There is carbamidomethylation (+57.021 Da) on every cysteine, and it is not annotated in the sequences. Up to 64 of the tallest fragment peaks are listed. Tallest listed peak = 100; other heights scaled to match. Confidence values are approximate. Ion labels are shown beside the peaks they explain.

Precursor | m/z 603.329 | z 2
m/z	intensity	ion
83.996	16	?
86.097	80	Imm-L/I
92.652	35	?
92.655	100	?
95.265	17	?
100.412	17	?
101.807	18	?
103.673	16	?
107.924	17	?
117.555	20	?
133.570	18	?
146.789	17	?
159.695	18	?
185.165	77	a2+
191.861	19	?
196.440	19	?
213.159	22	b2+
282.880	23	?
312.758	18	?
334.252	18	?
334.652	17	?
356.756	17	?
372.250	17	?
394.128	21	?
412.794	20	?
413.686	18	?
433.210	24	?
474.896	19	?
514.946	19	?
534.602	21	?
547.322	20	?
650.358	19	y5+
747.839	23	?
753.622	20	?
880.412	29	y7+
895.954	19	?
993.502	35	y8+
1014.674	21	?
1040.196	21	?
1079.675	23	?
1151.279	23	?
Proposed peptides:
1. VILDDLQAYR	0.90
PTMs: none
Share of listed intensity explained: 25%
Bond coverage: 3 of 9
Source protein: Family with sequence similarity 49 member Ba (LOC115572486, A0A671USI8)
Location: 69-78
Species: Sparus aurata
Neutral mass: 1204.643 Da
Residues the ladder does not order: V1-I2, L6-R10

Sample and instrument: In terms of species, the sample is from Sparus aurata. Conditions of this sample: material: skin mucus; treatment: hypoxia. The proteins had been digested by trypsin. Instrument = Q Exactive.